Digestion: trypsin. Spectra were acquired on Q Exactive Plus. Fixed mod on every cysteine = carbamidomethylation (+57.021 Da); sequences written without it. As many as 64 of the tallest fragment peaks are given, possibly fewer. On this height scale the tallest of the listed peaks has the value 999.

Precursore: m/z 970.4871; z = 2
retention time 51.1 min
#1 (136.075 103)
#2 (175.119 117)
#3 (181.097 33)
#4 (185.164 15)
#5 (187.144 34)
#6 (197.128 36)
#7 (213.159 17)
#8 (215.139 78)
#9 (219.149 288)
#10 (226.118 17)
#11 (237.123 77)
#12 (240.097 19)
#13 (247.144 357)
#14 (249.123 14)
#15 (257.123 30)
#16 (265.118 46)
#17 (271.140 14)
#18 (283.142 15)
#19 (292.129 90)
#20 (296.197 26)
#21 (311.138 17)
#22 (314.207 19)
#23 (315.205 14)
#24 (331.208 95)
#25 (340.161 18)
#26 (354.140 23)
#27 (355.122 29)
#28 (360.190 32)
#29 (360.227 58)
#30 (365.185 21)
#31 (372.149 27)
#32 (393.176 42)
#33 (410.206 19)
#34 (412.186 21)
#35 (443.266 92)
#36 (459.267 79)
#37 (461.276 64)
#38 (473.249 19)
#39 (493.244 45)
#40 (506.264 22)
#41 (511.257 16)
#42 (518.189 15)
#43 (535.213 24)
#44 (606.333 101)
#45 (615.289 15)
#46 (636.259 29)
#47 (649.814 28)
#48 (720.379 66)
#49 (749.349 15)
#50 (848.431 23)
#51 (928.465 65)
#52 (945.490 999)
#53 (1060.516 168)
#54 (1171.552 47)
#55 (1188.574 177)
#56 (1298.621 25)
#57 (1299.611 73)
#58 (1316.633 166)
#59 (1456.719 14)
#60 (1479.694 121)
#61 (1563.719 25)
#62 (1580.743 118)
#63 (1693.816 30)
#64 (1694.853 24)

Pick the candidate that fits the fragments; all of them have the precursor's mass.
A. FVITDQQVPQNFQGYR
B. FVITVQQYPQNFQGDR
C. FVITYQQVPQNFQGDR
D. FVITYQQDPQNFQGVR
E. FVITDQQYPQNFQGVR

D, namely FVITYQQDPQNFQGVR. b and y ions matched in the spectrum: 7 for A, 7 for B, 10 for C, 17 for D and 14 for E.

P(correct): 99%
Peak annotations:
175.119,y1
331.208,y3
459.267,y4
606.333,y5
720.379,y6
848.431,y7
945.490,y8
473.249,y8++
1060.516,y9
1188.574,y10
1316.633,y11
1479.694,y12
1580.743,y13
1693.816,y14
247.144,b2
360.227,b3
461.276,b4
928.465,y8-NH3
1171.552,y10-NH3
1298.621,y11-H2O
1299.611,y11-NH3
649.814,y11-H2O++
1563.719,y13-NH3
443.266,b4-H2O
219.149,a2
185.164,internal-VI-CO
187.144,internal-IT-CO
197.128,internal-IT-H2O
213.159,internal-VI
215.139,internal-IT
226.118,internal-PQ
237.123,internal-TY-CO
257.123,internal-QQ
265.118,internal-TY
292.129,internal-YQ
296.197,internal-VIT-H2O
314.207,internal-VIT
340.161,internal-PQN
372.149,internal-QQD
393.176,internal-TYQ
506.264,internal-ITYQ
535.213,internal-YQQD
615.289,internal-PQNFQ
136.075,Y immonium